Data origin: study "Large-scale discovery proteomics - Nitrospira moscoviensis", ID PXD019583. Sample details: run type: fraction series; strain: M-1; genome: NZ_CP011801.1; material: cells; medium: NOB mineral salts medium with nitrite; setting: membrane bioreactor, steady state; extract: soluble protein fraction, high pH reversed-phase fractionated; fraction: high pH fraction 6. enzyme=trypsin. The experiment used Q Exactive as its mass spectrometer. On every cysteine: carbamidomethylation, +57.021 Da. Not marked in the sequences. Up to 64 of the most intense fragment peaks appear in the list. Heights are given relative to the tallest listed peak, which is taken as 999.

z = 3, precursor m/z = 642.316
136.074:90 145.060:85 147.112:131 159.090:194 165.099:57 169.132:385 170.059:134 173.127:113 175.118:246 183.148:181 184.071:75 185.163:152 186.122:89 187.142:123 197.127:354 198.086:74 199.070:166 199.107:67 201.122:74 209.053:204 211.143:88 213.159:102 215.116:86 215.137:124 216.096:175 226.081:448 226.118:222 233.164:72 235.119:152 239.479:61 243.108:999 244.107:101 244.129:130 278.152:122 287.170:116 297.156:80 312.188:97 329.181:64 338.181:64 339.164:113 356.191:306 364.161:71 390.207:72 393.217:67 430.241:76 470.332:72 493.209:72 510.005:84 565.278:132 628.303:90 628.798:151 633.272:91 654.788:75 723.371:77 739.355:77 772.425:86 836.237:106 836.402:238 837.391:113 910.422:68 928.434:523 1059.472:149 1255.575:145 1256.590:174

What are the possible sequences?
NQIVSGAPVMPHETWMK
How sure: secure

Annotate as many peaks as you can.
y(1)+ 147.112 | W immonium 159.090 | int(SGA-H2O) 198.086 | a(2)+ 215.116 | int(SGA) 216.096 | b(2)-NH3+ 226.081 | int(GAP) 226.118 | b(2)+ 243.108 | int(VSG) 244.129 | y(2)+ 278.152 | b(3)-H2O+ 338.181 | b(3)-NH3+ 339.164 | b(3)+ 356.191 | int(PHE) 364.161 | y(4)+ 565.278 | y(10)++ 628.303 | y(7)-H2O+ 910.422 | y(7)+ 928.434 | y(8)+ 1059.472 | y(10)+ 1255.575